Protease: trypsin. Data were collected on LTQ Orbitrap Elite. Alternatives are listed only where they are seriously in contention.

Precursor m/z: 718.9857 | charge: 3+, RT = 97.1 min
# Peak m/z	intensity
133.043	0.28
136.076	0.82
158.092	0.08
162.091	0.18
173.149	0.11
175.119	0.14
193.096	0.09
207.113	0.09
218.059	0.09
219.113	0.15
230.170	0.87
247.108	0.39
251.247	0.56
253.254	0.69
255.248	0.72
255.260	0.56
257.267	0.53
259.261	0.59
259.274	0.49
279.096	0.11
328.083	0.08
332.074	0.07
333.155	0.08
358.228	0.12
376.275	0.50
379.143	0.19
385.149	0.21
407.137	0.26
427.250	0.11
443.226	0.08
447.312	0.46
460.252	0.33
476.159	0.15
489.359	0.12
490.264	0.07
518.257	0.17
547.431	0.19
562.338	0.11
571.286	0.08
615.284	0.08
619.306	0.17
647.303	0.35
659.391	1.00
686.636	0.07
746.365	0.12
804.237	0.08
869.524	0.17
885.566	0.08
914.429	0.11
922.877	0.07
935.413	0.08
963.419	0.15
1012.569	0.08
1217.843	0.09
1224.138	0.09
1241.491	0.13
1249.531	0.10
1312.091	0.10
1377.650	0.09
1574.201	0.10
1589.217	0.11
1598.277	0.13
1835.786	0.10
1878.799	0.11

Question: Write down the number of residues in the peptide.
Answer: 15 residues.

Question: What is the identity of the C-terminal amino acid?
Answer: Arginine [R].

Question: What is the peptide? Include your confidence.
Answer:
  [TMT6plex]-QC[Carbamidomethyl]EVC[Carbamidomethyl]GYDYYQPSTR (99%)

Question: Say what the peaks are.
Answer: 133.043 = imm C(cam) | 136.076 = imm Y | 158.092 = y1-NH3 | 175.119 = y1 | 230.170 = cleaved tag | 358.228 = b1 | 443.226 = y4-NH3 | 460.252 = y4 | 490.264 = a2 | 518.257 = b2 | 571.286 = y5-NH3 | 619.306 = a3 | 647.303 = b3 | 746.365 = b4 | 914.429 = y7 | 963.419 = b6 | 1241.491 = b8 | 1249.531 = y10